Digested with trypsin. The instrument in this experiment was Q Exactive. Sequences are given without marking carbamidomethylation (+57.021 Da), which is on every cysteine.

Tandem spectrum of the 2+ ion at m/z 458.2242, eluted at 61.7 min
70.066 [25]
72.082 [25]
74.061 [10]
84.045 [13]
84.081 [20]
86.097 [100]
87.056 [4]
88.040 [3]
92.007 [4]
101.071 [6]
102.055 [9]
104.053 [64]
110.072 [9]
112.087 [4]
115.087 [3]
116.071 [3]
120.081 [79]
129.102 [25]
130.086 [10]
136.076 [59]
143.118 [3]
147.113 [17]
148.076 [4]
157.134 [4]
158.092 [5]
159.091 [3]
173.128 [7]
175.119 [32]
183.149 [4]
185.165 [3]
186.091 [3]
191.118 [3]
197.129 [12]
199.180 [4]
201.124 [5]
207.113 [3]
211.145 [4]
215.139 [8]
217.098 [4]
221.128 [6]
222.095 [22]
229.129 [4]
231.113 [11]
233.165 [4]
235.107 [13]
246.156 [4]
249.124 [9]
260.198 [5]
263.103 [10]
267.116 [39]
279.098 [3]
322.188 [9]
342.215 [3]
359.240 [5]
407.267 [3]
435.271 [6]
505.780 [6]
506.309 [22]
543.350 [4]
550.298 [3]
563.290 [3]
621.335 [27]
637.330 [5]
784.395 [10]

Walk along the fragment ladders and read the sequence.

Precursor: m/z 458.2242; charge: 2+; neutral mass: 914.434 Da.

y series, read from the C-terminus, starting from water plus a proton (19.018):
y1 175.119: +156.101 = R
y2 246.156: +71.037 = A
y3 359.240: +113.084 = L/I
y4 506.309: +147.069 = F
y5 621.335: +115.026 = D
y6 784.395: +163.060 = Y
Subtracting the last y ion from MH+: 131.05 = M

Calculated mass 914.432 Da; matched peptide MYDFLAR. The ladders do not distinguish L from I.

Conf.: 99%
What each peak is: 175.119 y1 | 246.156 y2 | 359.240 y3 | 506.309 y4 | 621.335 y5 | 784.395 y6 | 158.092 y1-NH3 | 229.129 y2-NH3 | 342.215 y3-NH3 | 267.116 a2 | 235.107 int DF-CO | 263.103 int DF | 279.098 int YD | 86.097 immonium L/I | 88.040 immonium D | 104.053 immonium M | 112.087 immonium R-NH3 | 120.081 immonium F | 136.076 immonium Y